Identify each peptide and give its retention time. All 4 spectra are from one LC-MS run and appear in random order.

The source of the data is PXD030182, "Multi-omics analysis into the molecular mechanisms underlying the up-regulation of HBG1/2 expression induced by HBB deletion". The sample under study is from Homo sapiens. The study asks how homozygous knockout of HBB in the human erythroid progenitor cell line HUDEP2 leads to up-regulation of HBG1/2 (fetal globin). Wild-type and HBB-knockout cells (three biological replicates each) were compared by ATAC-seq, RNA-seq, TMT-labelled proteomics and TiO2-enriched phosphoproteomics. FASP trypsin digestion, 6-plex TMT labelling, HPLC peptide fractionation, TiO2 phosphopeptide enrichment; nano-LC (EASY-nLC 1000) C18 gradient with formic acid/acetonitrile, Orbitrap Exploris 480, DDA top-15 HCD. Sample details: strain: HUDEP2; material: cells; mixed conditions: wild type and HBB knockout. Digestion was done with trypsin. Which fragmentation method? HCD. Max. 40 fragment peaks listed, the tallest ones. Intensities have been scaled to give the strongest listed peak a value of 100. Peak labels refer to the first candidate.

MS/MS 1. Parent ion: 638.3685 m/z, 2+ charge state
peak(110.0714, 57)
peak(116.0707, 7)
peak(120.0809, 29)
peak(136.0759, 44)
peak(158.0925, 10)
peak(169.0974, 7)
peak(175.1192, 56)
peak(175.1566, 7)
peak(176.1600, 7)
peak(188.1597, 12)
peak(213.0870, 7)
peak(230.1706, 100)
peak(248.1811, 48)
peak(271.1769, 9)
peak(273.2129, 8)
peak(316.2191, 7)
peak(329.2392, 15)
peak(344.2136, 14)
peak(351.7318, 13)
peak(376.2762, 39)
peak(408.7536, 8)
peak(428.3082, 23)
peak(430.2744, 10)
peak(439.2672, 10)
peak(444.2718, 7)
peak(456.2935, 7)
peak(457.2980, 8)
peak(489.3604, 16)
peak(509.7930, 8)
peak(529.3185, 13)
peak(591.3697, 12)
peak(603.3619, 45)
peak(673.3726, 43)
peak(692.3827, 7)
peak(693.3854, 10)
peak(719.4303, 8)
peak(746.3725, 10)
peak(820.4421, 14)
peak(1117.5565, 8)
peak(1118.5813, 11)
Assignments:
175.1192,y1+
456.2935,y4+
603.3619,y5+
344.2136,b1+
457.2980,b2+
673.3726,b4+
820.4421,b5+
158.0925,y1-NH3+
271.1769,y2-NH3+
439.2672,y4-NH3+
316.2191,a1+
120.0809,Imm-F
230.1706,intact tag
ID: [TMT6plex]-NLTDFPALR (0.99)
Eluted at 86.0 min

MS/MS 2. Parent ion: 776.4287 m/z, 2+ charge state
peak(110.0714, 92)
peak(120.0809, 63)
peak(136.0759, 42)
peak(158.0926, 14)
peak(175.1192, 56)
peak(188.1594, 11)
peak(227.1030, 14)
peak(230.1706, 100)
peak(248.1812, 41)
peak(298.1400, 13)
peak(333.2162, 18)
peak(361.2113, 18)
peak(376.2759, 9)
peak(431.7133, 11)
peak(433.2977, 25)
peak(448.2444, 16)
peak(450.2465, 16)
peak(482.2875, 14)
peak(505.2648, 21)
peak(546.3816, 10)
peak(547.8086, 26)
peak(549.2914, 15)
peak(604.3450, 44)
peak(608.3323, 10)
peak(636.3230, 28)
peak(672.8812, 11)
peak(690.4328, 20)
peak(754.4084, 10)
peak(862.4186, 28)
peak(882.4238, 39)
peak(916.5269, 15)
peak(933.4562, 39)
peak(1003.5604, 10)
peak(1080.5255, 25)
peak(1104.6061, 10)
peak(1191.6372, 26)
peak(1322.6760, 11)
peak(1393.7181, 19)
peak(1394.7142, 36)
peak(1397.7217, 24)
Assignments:
175.1192,y1+
690.4328,y6+
916.5269,y8+
1003.5604,y9+
1104.6061,y10+
1191.6372,y11+
361.2113,b1+
448.2444,b2+
549.2914,b3+
636.3230,b4+
862.4186,b6+
933.4562,b7+
1080.5255,b8+
158.0926,y1-NH3+
333.2162,a1+
608.3323,a4+
298.1400,internal-PEA
120.0809,Imm-F
230.1706,intact tag
ID: [TMT6plex]-MSTSPEAFLALR (0.99)
Eluted at 100.3 min

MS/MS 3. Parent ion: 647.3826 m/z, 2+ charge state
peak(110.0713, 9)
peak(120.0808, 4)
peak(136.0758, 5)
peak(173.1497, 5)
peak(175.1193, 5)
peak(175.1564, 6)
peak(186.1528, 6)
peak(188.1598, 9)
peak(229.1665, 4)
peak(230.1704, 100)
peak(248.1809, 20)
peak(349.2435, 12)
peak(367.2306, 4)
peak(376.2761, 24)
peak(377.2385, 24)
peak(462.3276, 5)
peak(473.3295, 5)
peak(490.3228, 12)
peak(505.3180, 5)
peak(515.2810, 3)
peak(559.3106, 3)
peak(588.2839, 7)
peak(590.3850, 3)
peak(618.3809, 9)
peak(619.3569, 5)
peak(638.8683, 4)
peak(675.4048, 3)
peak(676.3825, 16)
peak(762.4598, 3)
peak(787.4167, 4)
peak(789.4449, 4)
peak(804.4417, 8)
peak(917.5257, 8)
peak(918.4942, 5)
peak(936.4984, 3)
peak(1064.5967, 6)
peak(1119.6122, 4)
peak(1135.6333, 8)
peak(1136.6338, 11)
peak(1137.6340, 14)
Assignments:
376.2761,y1+
675.4048,y4+
917.5257,y6+
377.2385,b1+
490.3228,b2+
619.3569,b3+
804.4417,b5+
918.4942,b6+
787.4167,b5-NH3+
349.2435,a1+
462.3276,a2+
638.8683,p-NH3++
120.0808,Imm-F
230.1704,intact tag
ID: [TMT6plex]-FIENANK[TMT6plex] (0.90)
Eluted at 61.4 min

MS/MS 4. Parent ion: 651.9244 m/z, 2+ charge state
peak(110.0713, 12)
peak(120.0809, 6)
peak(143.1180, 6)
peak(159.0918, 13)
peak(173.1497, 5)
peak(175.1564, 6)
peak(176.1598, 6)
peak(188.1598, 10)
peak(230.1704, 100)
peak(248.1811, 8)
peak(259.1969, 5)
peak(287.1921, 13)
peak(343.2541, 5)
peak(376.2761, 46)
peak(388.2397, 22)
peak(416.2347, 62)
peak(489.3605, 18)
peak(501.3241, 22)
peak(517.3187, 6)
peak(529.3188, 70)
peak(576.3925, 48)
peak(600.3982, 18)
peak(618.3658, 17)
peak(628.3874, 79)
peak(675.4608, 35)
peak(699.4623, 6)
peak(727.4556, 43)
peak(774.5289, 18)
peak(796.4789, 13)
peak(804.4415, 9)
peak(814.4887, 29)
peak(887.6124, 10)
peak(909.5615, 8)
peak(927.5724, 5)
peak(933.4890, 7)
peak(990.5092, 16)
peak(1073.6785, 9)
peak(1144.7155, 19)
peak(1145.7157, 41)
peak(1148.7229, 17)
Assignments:
376.2761,y1+
489.3605,y2+
576.3925,y3+
675.4608,y4+
774.5289,y5+
887.6124,y6+
287.1921,b1+
416.2347,b2+
529.3188,b3+
628.3874,b4+
727.4556,b5+
814.4887,b6+
927.5724,b7+
796.4789,b6-H2O+
909.5615,b7-H2O+
259.1969,a1+
388.2397,a2+
501.3241,a3+
699.4623,a5+
230.1704,intact tag
ID: [TMT6plex]-GELVVSLK[TMT6plex] (0.99)
Eluted at 84.6 min